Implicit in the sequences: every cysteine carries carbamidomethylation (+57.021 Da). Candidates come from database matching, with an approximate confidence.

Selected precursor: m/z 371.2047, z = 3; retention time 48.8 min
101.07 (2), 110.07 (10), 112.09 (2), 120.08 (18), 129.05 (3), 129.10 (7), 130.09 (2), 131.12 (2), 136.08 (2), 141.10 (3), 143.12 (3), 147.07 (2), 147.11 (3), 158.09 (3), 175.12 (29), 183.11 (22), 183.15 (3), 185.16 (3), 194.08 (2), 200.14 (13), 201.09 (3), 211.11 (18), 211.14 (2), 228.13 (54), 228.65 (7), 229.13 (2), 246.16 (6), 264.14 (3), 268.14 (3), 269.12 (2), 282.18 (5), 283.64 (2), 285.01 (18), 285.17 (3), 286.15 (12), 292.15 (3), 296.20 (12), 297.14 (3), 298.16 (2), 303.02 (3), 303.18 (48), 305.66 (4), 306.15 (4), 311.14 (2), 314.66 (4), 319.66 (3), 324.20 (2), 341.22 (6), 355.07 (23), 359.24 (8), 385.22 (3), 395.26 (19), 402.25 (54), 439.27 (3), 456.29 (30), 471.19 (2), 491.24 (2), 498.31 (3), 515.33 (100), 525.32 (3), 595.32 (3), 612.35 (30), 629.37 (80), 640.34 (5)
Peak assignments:
456.29 → y4
175.12 → y1
120.08 → imm. F
110.07 → imm. H
359.24 → y3
228.65 → y4^2
246.16 → y2
264.14 → b4^2
158.09 → y1-NH3
319.66 → b5-H2O^2
439.27 → y4-NH3
229.13 → y2-NH3
112.09 → imm. R-NH3
Sequence: KHNFT[Formyl]PLAR
Confidence: 80%

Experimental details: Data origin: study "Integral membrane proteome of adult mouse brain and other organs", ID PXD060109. The origin of the sample is Mus musculus. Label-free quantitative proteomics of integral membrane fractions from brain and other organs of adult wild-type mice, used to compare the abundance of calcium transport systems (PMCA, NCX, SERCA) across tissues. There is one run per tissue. Recorded for this sample: genotype: wild type; material: skeletal muscle; extract: integral membrane fraction (carbonate-extracted); time: adult. Protein digestion was performed with trypsin.